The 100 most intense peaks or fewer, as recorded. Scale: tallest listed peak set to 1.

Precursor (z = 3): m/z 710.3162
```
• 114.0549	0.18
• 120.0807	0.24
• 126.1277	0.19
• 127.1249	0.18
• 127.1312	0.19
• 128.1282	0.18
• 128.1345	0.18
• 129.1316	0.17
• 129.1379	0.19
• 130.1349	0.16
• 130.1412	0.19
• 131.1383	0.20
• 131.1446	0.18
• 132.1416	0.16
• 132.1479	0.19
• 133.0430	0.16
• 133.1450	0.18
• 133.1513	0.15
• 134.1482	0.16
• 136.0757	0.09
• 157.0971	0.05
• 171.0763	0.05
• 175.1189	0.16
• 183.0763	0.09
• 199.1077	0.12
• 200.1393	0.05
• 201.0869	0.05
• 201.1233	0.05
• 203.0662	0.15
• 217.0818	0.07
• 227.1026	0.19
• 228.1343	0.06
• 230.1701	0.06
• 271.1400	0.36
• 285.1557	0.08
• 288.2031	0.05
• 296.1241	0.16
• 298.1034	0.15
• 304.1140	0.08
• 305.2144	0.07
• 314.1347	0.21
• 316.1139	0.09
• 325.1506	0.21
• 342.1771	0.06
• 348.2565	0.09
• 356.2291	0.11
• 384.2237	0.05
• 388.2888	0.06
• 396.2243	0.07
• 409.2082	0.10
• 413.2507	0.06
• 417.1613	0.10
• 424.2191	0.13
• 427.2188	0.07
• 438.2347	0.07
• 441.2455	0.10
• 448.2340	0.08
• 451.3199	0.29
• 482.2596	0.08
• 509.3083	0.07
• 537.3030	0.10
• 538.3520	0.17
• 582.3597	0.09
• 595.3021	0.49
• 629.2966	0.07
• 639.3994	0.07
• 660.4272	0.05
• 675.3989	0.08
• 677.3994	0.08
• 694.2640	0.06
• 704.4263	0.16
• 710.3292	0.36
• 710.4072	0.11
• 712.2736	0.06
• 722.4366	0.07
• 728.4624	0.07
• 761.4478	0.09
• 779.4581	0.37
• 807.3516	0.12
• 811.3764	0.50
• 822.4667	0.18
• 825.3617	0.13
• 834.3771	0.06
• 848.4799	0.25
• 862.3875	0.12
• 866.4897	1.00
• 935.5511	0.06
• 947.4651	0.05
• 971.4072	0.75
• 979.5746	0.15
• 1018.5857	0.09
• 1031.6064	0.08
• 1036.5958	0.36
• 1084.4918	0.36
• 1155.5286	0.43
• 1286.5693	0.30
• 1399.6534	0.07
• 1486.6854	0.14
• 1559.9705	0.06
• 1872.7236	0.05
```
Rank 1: [+42.0106]-ASDTPESLMALC[+57.0215]TDFC[+57.0215]LR
Confidence: near certain
PTMs: acetylation on the N-terminus, carbamidomethylation on C12 and carbamidomethylation on C16 | Chemical formula: C88H141N23O32S3 | Precursor error: -0.3 ppm | Matched intensity: 51% | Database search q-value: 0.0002 | From protein: Zyg-11 related, cell cycle regulator (Zer1, A0ABK0LLN4) | Location: 109-126 | Measured neutral mass: 2127.927 Da
Peak labels: 175.1189 is y1 | 288.2031 is y2 | 448.2340 is y3 | 595.3021 is y4 | 811.3764 is y6 | 971.4072 is y7 | 1084.4918 is y8 | 1155.5286 is y9 | 1286.5693 is y10 | 1399.6534 is y11 | 1486.6854 is y12 | 114.0549 is b1 | 201.0869 is b2 | 316.1139 is b3 | 417.1613 is b4 | 183.0763 is b2-18 | 298.1034 is b3-18 | 712.2736 is b7-18 | 825.3617 is b8-18 | 296.1241 is int DTP-18 | 304.1140 is int SDT | 314.1347 is int DTP | 427.2188 is int PESL | 629.2966 is int PESLMA | 120.0807 is imm(F) | 133.0430 is imm(C(cam)) | 126.1277 is reporter | 127.1249 is reporter | 127.1312 is reporter | 128.1282 is reporter | 128.1345 is reporter | 129.1316 is reporter | 129.1379 is reporter | 130.1349 is reporter | 130.1412 is reporter | 131.1383 is reporter | 131.1446 is reporter | 132.1416 is reporter | 132.1479 is reporter | 133.1450 is reporter | 133.1513 is reporter | 134.1482 is reporter

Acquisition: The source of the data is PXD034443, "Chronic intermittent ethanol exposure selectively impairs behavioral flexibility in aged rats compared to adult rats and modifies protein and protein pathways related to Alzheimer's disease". The material is from Rattus norvegicus. Conditions of this sample: material: hippocampus; time: young adult (8 weeks old at start); tmt mix: ethanol gavage and water gavage rats; fraction: 14. Peptides were produced with trypsin as the protease. Data acquired on Q Exactive HF.